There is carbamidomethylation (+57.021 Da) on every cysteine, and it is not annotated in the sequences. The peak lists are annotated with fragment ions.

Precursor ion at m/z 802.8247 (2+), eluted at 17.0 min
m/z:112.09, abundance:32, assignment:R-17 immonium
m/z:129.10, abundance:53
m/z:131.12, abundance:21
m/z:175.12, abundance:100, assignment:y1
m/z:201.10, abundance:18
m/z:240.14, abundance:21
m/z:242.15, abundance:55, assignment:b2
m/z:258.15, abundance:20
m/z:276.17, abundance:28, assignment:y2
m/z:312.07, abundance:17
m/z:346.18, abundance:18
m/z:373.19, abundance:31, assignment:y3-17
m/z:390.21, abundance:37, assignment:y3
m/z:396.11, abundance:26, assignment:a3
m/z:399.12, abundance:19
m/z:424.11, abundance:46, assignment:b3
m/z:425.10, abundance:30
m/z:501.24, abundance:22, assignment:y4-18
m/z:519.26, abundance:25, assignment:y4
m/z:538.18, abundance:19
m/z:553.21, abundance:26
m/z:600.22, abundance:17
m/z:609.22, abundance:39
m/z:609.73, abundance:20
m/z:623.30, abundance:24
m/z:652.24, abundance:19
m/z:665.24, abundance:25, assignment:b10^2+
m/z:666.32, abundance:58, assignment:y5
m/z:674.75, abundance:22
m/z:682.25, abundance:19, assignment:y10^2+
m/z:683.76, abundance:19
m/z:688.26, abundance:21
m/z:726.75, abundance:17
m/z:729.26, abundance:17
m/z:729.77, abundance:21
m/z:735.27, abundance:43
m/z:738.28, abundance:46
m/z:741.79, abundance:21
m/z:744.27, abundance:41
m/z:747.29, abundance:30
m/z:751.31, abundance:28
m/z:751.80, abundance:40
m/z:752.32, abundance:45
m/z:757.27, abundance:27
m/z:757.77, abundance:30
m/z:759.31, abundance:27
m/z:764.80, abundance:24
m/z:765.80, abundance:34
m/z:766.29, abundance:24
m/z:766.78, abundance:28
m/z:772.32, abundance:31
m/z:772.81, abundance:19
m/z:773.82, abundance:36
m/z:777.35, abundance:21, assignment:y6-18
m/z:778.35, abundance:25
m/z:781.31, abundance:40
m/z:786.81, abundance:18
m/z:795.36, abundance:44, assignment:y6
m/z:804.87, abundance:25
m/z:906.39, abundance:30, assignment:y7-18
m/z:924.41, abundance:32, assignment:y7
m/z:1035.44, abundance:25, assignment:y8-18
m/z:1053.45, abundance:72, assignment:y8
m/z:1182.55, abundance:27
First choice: IQEKEEEFENTR + an iron(III) ion in place of three protons (+52.911 Da) (site open)
Confidence: 0.90
Precursor neutral mass: 1603.635 Da

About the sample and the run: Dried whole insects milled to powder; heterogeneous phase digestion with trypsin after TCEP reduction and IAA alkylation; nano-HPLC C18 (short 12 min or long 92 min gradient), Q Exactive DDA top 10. Sample conditions: material: dried whole insect powder. Proteins were cut into peptides with trypsin. MS/MS acquired on Q Exactive HF.